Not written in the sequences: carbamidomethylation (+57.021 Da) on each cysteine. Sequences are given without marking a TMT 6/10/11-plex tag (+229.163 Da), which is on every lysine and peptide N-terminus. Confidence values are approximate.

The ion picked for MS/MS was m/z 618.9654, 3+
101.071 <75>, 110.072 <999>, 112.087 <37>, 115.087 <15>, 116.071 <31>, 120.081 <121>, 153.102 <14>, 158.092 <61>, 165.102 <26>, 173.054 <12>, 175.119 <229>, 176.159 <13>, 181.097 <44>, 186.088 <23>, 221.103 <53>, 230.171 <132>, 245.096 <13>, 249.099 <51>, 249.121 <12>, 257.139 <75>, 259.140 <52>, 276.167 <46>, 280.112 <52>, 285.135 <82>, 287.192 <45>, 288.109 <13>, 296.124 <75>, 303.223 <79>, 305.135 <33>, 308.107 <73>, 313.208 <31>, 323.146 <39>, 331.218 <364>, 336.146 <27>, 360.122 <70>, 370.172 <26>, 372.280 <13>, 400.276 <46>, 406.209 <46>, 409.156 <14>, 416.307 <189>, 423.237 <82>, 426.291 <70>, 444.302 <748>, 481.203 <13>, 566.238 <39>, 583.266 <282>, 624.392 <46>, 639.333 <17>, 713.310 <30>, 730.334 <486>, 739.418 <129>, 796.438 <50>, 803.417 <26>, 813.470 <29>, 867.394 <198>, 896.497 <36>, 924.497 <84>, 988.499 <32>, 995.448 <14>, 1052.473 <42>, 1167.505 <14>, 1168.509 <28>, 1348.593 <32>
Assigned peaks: 175.119 is y1 +R; 276.167 is y2 +T; 423.237 is y3 +F; 583.266 is y4 +C; 730.334 is y5 +F; 867.394 is y6 +H; 995.448 is y7 +Q; 1052.473 is y8 +G; 1167.505 is y9 +D; 331.218 is b1 +T; 444.302 is b2 +I; 803.417 is b5 +PM[Oxidation]D; 988.499 is b7 +GQ; 158.092 is y1-NH3; 259.140 is y2-NH3; 406.209 is y3-NH3; 566.238 is y4-NH3; 713.310 is y5-NH3; 426.291 is b2-H2O; 624.392 is b4-CH4SO; 739.418 is b5-CH4SO; 796.438 is b6-CH4SO; 924.497 is b7-CH4SO; 303.223 is a1; 416.307 is a2; 173.054 is int(DG); 186.088 is int(GQ); 245.096 is int(PM[Oxidation]); 257.139 is int(HF-CO); 280.112 is int(FC-CO); 285.135 is int(HF); 308.107 is int(FC); 323.146 is int(GQH); 360.122 is int(PM[Oxidation]D); 409.156 is int(CFT); 101.071 is imm. Q; 110.072 is imm. H; 112.087 is imm. R-NH3; 120.081 is imm. F; 230.171 is whole tag
Suggested sequence: TIPM[Oxidation]DGQHFCFTR (high, 99%)
Mods: oxidation on M4; Molecular formula: C78[13C]4H124N21[15N]O23S2; Precursor mass error: -0.6 ppm; Intensity explained: 88%; Protein: Aldehyde dehydrogenase X, mitochondrial (ALDH1B1, P30837); Location: 160-172; Taxon: Homo sapiens; Measured neutral mass: 1853.874 Da

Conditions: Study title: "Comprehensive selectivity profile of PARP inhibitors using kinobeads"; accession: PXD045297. The sample material stems from Homo sapiens. Conditions of this sample: material: lysate mix of HEK293, K-562, HepG2 cells and placenta; method: kinobeads pull-down, TMT labelled. Protease for the digest: trypsin.